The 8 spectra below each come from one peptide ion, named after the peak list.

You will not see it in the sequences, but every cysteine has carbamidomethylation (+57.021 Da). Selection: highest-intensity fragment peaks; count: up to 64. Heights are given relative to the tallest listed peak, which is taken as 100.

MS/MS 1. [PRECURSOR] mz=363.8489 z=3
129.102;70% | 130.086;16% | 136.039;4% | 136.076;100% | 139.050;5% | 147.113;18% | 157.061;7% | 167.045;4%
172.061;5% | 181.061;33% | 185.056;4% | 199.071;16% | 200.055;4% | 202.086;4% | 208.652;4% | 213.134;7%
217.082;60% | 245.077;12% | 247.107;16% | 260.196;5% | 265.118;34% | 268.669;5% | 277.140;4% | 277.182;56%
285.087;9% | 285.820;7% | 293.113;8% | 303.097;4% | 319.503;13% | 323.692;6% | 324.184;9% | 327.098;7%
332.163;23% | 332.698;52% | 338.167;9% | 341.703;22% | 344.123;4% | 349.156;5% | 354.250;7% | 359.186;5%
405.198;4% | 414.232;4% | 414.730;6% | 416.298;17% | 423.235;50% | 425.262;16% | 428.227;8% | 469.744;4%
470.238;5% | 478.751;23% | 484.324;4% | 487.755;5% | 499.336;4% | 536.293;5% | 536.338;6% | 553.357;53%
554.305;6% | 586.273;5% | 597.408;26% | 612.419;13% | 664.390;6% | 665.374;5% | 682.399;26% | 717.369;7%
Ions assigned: 147.11 [y1+ +K] | 260.20 [y2+ +L] | 416.30 [y3+ +R] | 208.65 [y3++] | 553.36 [y4+ +H] | 277.18 [y4++] | 682.40 [y5+ +E] | 341.70 [y5++] | 423.24 [y6++ +Y] | 487.76 [y7++ +E] | 245.08 [b2+ +DE] | 129.10 [y1-H2O+] | 130.09 [y1-NH3+] | 268.67 [y4-NH3++] | 664.39 [y5-H2O+] | 665.37 [y5-NH3+] | 332.70 [y5-H2O++] | 414.23 [y6-H2O++] | 478.75 [y7-H2O++] | 217.08 [a2+] | 265.12 [int. EY-CO] | 293.11 [int. EY] | 536.29 [int. EHRL] | 586.27 [int. YEHR] | 136.08 [imm Y]
Suggested sequence: DEYEHRLK
How sure: 99%

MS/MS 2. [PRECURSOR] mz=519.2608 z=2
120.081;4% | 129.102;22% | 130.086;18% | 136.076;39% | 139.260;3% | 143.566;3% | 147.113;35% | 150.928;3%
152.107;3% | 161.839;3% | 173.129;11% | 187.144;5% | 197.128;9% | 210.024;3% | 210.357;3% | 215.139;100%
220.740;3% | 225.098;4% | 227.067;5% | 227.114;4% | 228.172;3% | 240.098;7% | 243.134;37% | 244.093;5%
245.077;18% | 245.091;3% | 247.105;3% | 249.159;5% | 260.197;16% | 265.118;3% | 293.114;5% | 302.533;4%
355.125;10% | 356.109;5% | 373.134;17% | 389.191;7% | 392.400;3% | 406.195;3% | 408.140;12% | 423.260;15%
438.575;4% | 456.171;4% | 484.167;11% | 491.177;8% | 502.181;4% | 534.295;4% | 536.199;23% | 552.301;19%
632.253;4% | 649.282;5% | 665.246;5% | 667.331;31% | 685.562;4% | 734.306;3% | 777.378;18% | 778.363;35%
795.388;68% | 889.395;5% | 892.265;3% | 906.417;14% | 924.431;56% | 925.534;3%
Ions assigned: 147.11 [y1+ +K] | 260.20 [y2+ +I] | 423.26 [y3+ +Y] | 552.30 [y4+ +E] | 667.33 [y5+ +D] | 795.39 [y6+ +Q] | 924.43 [y7+ +E] | 243.13 [b2+ +LE] | 129.10 [y1-H2O+] | 130.09 [y1-NH3+] | 534.30 [y4-H2O+] | 777.38 [y6-H2O+] | 778.36 [y6-NH3+] | 389.19 [y6-H2O++] | 906.42 [y7-H2O+] | 215.14 [a2+] | 227.07 [int. DE-H2O] | 244.09 [int. QD] | 245.08 [int. DE] | 265.12 [int. EY-CO] | 293.11 [int. EY] | 355.13 [int. EQD-H2O] | 373.13 [int. EQD] | 406.20 [int. EYI] | 408.14 [int. DEY] | 502.18 [int. EQDE] | 536.20 [int. QDEY] | 136.08 [imm Y]
Suggested sequence: LEQDEYIK
How sure: 99%
Organism: Trichoplusia ni

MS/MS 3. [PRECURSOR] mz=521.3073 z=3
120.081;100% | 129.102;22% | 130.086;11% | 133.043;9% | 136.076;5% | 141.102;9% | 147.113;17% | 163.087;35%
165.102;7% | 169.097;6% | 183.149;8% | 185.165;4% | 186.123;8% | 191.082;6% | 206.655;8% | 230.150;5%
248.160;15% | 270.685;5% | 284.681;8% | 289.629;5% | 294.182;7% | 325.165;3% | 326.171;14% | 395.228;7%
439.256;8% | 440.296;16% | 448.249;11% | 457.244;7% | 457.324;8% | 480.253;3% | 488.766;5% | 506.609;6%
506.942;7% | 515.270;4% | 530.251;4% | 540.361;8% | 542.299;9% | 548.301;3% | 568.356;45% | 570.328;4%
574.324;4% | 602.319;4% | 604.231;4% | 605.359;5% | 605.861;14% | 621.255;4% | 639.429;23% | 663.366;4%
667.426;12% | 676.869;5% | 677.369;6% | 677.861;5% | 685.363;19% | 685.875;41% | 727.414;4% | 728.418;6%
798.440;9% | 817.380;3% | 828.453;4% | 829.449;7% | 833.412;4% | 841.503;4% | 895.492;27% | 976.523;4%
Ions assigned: 147.11 [y1+ +K] | 294.18 [y2+ +F] | 457.24 [y3+ +Y] | 570.33 [y4+ +L] | 798.44 [y6+ +LD] | 895.49 [y7+ +P] | 448.25 [y7++] | 440.30 [b4+] | 568.36 [b5+ +Q] | 284.68 [b5++] | 667.43 [b6+ +V] | 129.10 [y1-H2O+] | 130.09 [y1-NH3+] | 540.36 [a5+] | 639.43 [a6+] | 326.17 [int. PLD] | 439.26 [int. PLDL] | 602.32 [int. PLDLY] | 120.08 [imm F] | 136.08 [imm Y]
Suggested sequence: GRIIQVPLDLYFK
How sure: 99%

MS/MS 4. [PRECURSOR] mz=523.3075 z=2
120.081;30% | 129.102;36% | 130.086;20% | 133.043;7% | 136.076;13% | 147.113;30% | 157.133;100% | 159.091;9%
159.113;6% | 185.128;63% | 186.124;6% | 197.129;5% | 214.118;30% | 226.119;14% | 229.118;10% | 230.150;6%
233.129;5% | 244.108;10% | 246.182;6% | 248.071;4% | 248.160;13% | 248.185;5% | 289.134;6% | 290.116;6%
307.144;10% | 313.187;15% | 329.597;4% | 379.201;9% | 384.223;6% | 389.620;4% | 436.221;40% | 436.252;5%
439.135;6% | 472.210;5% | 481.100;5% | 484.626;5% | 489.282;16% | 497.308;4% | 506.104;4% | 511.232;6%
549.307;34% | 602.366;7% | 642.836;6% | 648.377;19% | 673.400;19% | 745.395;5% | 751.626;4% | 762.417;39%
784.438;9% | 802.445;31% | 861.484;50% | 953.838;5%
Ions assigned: 147.11 [y1+ +K] | 248.16 [y2+ +T] | 379.20 [y3+ +M] | 436.22 [y4+ +G] | 549.31 [y5+ +I] | 648.38 [y6+ +V] | 762.42 [y7+ +N] | 861.48 [y8+ +V] | 185.13 [b2+ +AI] | 497.31 [b5+ +VNV] | 129.10 [y1-H2O+] | 130.09 [y1-NH3+] | 230.15 [y2-H2O+] | 745.40 [y7-NH3+] | 157.13 [a2+] | 186.12 [int. VN-CO] | 214.12 [int. VN] | 290.12 [int. GMT] | 313.19 [int. VNV] | 384.22 [int. NVIG]
Suggested sequence: AIVNVIGMTK
How sure: 99%

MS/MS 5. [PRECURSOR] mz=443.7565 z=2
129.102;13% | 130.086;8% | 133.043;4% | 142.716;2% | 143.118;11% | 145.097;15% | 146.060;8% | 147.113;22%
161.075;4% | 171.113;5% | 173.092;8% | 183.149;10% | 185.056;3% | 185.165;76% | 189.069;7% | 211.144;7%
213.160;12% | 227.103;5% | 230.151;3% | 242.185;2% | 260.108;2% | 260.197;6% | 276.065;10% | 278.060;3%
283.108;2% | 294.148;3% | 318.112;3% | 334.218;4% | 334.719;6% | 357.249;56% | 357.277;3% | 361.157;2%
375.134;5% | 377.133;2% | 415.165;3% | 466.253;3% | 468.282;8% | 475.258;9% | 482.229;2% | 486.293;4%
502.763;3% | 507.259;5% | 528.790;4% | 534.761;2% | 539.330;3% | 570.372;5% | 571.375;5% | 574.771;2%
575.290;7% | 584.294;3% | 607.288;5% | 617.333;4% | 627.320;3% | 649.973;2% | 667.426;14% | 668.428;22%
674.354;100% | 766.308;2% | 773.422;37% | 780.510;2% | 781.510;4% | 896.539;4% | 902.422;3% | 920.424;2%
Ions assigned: 147.11 [y1+ +K] | 260.20 [y2+ +I] | 357.25 [y3+ +P] | 486.29 [y4+ +E] | 617.33 [y5+ +M] | 674.35 [y6+ +G] | 773.42 [y7+ +V] | 213.16 [b2+ +IV] | 627.32 [b6+] | 129.10 [y1-H2O+] | 130.09 [y1-NH3+] | 468.28 [y4-H2O+] | 185.17 [a2+] | 242.19 [a3+] | 161.08 [int. GM-CO] | 183.15 [int. PI-CO] | 189.07 [int. GM] | 211.14 [int. PI] | 227.10 [int. EP] | 318.11 [int. GME] | 415.17 [int. GMEP]
Suggested sequence: IVGMEPIK
How sure: 99%
Organism: Trichoplusia ni

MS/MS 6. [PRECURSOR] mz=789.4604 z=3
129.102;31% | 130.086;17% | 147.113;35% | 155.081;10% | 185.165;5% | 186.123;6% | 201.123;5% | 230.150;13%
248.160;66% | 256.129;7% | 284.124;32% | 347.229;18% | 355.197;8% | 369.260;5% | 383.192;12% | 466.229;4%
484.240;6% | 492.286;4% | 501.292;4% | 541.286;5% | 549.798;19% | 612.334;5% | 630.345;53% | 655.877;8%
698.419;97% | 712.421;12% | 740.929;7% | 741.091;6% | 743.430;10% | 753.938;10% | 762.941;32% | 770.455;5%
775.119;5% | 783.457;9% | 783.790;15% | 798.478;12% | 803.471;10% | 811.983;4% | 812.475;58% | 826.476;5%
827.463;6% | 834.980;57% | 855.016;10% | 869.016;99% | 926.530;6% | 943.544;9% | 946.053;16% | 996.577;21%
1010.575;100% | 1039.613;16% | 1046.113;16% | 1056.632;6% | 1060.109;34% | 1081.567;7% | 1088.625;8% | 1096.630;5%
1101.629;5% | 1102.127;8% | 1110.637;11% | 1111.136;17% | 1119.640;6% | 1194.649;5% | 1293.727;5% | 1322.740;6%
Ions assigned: 147.11 [y1+ +K] | 248.16 [y2+ +T] | 347.23 [y3+ +V] | 630.35 [y6+ +PGE] | 743.43 [y7+ +L] | 943.54 [y9+ +TV] | 1056.63 [y10+ +I] | 770.46 [y14++] | 834.98 [y15++ +E] | 369.26 [b3+ +VIR] | 698.42 [b6+ +TLD] | 827.46 [b7+ +E] | 492.29 [b8++ +R] | 549.80 [b9++ +D] | 655.88 [b11++ +IV] | 712.42 [b12++ +I] | 762.94 [b13++ +T] | 812.48 [b14++ +V] | 869.02 [b15++ +L] | 946.05 [b17++ +PG] | 1010.58 [b18++ +E] | 1060.11 [b19++ +V] | 1110.64 [b20++ +T] | 129.10 [y1-H2O+] | 130.09 [y1-NH3+] | 230.15 [y2-H2O+] | 612.33 [y6-H2O+] | 1081.57 [b9-NH3+] | 541.29 [b9-NH3++] | 1194.65 [b10-NH3+] | 1293.73 [b11-NH3+] | 753.94 [b13-H2O++] | 803.47 [b14-H2O++] | 1101.63 [b20-H2O++] | 1102.13 [b20-NH3++] | 185.17 [a2+] | 783.46 [prec-H2O+++] | 783.79 [prec-NH3+++] | 155.08 [int. PG] | 201.12 [int. TV] | 284.12 [int. PGE] | 383.19 [int. PGEV] | 484.24 [int. PGEVT] | 1111.14 [b20++ 13C]
Suggested sequence: VIRTLDERDIVITVLPGEVTK
How sure: 99%
Organism: Trichoplusia ni

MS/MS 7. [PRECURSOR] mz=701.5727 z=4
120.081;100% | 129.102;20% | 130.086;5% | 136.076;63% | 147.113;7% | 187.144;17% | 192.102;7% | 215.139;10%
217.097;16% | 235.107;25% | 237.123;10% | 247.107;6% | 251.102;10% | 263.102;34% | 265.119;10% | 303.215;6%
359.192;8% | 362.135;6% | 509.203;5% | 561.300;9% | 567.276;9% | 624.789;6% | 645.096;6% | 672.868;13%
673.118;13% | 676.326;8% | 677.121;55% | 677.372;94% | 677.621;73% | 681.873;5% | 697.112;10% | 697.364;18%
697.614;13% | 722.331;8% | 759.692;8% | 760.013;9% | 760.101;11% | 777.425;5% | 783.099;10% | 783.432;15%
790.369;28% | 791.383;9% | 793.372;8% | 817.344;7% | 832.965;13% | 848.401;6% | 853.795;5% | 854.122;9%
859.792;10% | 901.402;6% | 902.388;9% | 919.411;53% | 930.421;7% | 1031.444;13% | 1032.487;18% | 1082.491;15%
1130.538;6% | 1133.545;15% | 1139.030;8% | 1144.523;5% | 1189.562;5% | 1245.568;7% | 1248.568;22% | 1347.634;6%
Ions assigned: 147.11 [y1+ +K] | 303.22 [y2+ +R] | 561.30 [y4+ +EE] | 676.33 [y5+ +D] | 790.37 [y6+ +N] | 919.41 [y7+ +E] | 1032.49 [y8+ +I] | 1133.55 [y9+ +T] | 567.28 [y9++] | 1248.57 [y10+ +D] | 624.79 [y10++] | 1347.63 [y11+ +V] | 1082.49 [y18++] | 1139.03 [y19++ +L] | 759.69 [y19+++] | 1189.56 [y20++ +T] | 793.37 [y20+++] | 263.10 [b2+ +FD] | 129.10 [y1-H2O+] | 130.09 [y1-NH3+] | 901.40 [y7-H2O+] | 902.39 [y7-NH3+] | 509.20 [b4-H2O+] | 235.11 [a2+] | 187.14 [int. TL-CO] | 215.14 [int. TL] | 237.12 [int. YT-CO] | 247.11 [int. YT-H2O] | 265.12 [int. YT] | 120.08 [imm F] | 136.08 [imm Y]
Suggested sequence: FDYTLTARPCCAVDTIENDEERK
How sure: 99%
Organism: Trichoplusia ni

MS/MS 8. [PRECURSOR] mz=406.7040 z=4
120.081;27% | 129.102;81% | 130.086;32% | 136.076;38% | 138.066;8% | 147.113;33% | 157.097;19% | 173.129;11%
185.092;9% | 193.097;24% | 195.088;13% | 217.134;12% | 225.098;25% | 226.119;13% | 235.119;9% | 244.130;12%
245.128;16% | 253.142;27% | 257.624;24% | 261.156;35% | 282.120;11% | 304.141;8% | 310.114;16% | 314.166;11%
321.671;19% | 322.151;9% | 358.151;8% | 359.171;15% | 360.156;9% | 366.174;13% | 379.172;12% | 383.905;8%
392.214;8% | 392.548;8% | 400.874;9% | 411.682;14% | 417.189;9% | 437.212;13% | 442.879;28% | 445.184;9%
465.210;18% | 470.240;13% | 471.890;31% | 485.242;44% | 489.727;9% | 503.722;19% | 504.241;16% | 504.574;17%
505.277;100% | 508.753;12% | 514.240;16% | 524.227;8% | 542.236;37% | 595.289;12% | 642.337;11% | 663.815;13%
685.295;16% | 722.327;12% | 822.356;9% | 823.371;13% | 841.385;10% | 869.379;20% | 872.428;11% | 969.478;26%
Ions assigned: 147.11 [y1+ +K] | 261.16 [y2+ +N] | 505.28 [y4+ +PF] | 253.14 [y4++] | 642.34 [y5+ +H] | 321.67 [y5++] | 872.43 [y7+ +TE] | 969.48 [y8+ +P] | 485.24 [y8++] | 595.29 [y10++ +GY] | 663.82 [y11++ +H] | 442.88 [y11+++] | 471.89 [y12+++ +S] | 504.24 [y13+++ +P] | 129.10 [y1-H2O+] | 130.09 [y1-NH3+] | 244.13 [y2-NH3+] | 157.10 [int. PS-CO] | 185.09 [int. PS] | 195.09 [int. HG] | 217.13 [int. PF-CO] | 225.10 [int. SH] | 235.12 [int. HP] | 245.13 [int. PF] | 282.12 [int. SHG] | 304.14 [int. PSH-H2O] | 322.15 [int. PSH] | 358.15 [int. HGY] | 359.17 [int. PFN] | 379.17 [int. PSHG] | 445.18 [int. SHGY] | 465.21 [int. PTEH] | 542.24 [int. PSHGY] | 120.08 [imm F] | 136.08 [imm Y] | 504.57 [y13+++ 13C]
Suggested sequence: LPSHGYPTEHPFNK
How sure: 99%
Organism: Trichoplusia ni

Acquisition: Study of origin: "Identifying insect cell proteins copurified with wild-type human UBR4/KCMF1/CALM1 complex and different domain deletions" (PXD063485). The origin of the sample is Trichoplusia ni. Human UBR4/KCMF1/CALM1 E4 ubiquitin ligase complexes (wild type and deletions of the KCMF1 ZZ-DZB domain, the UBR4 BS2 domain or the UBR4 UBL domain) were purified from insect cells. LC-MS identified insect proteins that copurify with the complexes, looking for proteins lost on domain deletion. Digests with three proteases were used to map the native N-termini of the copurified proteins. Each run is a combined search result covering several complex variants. enzyme=trypsin. Note that the data were acquired on Orbitrap Exploris 480 with HCD fragmentation.